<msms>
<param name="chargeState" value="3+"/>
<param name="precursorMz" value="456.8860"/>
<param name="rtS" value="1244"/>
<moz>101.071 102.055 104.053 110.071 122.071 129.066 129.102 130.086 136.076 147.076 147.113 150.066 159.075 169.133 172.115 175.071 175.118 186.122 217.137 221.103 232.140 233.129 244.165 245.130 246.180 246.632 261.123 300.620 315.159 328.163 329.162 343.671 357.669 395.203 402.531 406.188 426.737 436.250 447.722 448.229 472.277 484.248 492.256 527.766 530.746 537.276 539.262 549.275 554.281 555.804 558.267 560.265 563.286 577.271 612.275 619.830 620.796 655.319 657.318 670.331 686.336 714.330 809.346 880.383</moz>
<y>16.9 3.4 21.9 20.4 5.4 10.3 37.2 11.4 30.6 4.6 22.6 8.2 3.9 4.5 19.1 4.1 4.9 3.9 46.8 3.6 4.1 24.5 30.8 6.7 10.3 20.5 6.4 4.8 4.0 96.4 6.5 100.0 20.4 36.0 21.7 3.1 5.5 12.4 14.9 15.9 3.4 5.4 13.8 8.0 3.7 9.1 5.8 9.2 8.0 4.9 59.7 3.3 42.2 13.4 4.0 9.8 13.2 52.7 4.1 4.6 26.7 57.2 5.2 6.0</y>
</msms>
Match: GAYREHPYGRY (99%)
Mods: none | Molecular formula: C62H85N19O17 | Calculated monoisotopic mass: 1367.6371 Da | Bond coverage: 7 of 10 | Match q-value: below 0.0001 | Organism: Homo sapiens | Neutral mass: 1367.636 Da
What each peak is: 101.071 is a2; 102.055 is Imm-E; 110.071 is Imm-H; 129.066 is b2; 136.076 is Imm-Y; 233.129 is internal PY-CO; 261.123 is internal PY; 328.163 is y5++; 357.669 is b6++; 395.203 is y3; 448.229 is b4; 530.746 is y8-NH3++; 539.262 is y8++; 549.275 is a5; 558.267 is y4; 577.271 is b5; 620.796 is y9++; 655.319 is y5; 686.336 is a6; 714.330 is b6

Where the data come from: The sample originates from Homo sapiens. The proteins were cleaved with trypsin. The peptide ions were fragmented by HCD; the mass spectrometer was Q Exactive HF-X.